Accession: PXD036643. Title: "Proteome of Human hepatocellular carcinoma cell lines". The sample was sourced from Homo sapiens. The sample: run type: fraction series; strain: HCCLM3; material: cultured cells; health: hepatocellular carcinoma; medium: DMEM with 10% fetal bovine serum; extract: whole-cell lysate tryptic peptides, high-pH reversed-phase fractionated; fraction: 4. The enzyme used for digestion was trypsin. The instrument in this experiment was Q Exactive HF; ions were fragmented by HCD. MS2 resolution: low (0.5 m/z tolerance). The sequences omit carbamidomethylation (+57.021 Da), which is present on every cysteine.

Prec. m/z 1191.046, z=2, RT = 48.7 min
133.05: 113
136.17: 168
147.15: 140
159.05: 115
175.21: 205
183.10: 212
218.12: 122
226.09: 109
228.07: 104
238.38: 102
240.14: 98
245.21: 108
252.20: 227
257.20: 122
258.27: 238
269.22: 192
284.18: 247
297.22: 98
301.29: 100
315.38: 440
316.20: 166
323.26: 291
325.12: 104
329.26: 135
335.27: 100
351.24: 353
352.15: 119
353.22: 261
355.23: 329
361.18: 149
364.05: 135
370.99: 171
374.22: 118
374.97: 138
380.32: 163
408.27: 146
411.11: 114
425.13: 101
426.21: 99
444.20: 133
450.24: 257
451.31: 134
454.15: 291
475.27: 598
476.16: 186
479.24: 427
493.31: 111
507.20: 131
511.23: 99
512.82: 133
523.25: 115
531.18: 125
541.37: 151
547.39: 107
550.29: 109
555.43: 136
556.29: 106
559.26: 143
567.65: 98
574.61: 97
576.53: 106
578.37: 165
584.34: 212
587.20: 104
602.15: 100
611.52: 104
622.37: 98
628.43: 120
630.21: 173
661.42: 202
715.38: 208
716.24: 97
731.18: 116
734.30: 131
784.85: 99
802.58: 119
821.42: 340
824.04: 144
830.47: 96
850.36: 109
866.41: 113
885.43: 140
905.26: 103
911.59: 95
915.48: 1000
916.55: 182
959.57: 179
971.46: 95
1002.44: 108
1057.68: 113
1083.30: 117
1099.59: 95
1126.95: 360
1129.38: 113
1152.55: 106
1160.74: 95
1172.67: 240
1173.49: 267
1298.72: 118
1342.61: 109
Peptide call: AGPPGVVACTEGTTYVCSVCPAK [very high, 99%]
Mods: only the fixed ones | Formula: C100H161N27O34S3 | Calculated monoisotopic mass: 2380.0861 Da | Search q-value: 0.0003 | Observed mass: 2380.077 Da | Residues whose order the peaks leave open: A1-G2, A8-E11, G12-T14, Y15-V16, S18-V19
Fragment assignments: y(4) = 475.27; y(3) = 315.38; b(6) = 479.24; y(21)^2+ = 1126.95; y(7) = 821.42; b(4) = 323.26; y(6) = 661.42; y(4) isotope = 476.16; Imm-Y = 136.17; b(7) = 578.37; b(5) = 380.32; y(1) = 147.15; y(2) = 218.12; b(14) = 1298.72; b(3) = 226.09; y(12) = 1342.61; y(3)-H2O = 297.22